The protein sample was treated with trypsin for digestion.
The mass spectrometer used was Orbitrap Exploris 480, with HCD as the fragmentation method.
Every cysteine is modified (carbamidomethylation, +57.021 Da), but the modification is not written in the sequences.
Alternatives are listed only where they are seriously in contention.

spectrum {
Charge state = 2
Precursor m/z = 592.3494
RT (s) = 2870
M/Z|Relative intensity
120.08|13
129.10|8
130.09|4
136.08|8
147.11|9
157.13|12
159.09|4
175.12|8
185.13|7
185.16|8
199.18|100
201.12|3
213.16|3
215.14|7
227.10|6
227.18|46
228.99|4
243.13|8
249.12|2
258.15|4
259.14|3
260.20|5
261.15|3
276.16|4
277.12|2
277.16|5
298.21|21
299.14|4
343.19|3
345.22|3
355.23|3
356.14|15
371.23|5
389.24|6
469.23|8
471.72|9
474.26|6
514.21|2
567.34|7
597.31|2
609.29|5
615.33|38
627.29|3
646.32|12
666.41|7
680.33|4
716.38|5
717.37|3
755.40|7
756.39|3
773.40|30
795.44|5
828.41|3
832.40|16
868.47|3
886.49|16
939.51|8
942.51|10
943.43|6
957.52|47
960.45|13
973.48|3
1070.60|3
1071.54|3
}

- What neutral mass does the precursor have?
  The m/z less the proton mass (1.00728), all multiplied by 2, is 1182.684 Da.

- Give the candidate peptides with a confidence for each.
  IIALGTPEELK
Probability: 99%
Other candidates: n/a

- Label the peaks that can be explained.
  129.10 y1-H2O
130.09 y1-NH3
147.11 y1
157.13 IA-CO internal
185.13 IA internal
199.18 a2
215.14 EL-CO internal
227.10 PE internal
227.18 b2
243.13 EL internal
260.20 y2
298.21 b3
355.23 IALG internal
356.14 PEE internal
371.23 y3-H2O
389.24 y3
469.23 PEEL internal
615.33 y5
716.38 y6
755.40 y7-H2O
773.40 y7
868.47 y8-H2O
886.49 y8
939.51 y9-H2O
957.52 y9

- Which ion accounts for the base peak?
  You are looking at a2 at m/z 199.18, which corresponds to the first 2 residues (II), charge 1+, minus CO.

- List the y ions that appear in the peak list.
  y1, y2, y3, y5, y6, y7, y8 and y9.

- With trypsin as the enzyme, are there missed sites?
  Zero missed sites.